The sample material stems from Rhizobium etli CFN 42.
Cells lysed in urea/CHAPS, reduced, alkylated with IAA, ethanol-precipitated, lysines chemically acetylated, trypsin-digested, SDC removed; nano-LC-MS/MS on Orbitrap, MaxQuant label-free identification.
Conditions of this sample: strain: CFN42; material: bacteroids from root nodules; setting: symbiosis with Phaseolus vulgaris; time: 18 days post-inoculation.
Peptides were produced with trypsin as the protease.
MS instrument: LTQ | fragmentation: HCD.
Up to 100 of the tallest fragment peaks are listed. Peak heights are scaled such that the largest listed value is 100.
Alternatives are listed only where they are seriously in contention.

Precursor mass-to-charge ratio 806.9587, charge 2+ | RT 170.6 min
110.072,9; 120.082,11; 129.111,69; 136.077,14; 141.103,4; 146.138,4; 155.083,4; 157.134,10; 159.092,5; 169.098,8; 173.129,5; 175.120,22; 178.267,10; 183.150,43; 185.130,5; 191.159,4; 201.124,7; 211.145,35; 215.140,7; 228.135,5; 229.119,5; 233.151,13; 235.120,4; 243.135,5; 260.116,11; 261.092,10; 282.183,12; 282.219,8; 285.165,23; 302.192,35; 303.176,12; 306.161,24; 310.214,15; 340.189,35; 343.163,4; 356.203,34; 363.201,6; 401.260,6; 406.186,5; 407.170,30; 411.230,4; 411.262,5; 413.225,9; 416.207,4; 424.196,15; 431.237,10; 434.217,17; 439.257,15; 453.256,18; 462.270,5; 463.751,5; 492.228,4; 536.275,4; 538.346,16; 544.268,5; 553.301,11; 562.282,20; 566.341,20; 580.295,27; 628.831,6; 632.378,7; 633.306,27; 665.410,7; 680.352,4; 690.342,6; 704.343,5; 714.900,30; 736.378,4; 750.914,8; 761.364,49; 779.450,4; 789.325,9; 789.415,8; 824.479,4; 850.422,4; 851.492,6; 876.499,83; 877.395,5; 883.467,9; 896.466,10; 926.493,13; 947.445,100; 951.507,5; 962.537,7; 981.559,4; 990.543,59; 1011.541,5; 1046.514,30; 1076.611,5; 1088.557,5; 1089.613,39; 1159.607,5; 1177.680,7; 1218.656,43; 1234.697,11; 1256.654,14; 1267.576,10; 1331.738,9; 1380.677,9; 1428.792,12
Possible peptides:
* ALPIEVNPFGLVSTR, 99%
Modifications: none
Elemental formula: C74H121N19O21
Cleavages seen: 11 of 14
Termini: one end was not made by the enzyme
Order not fixed by the main ion series: A1-L2, G10-L11, S13-T14
Peak assignments: y1+ = 175.12, y3+ = 363.20, y4+ = 462.27, y6+ = 632.38, y7+ = 779.45, y8+ = 876.50, y9+ = 990.54, y10+ = 1089.61, y11+ = 1218.66, y12+ = 1331.74, y13+ = 1428.79, y13++ = 714.90, b2+ = 185.13, b3+ = 282.18, a2+ = 157.13, int(PIE) = 340.19, int(EVN) = 343.16, int(PIEV) = 439.26, int(PIEVN) = 553.30, immonium F = 120.08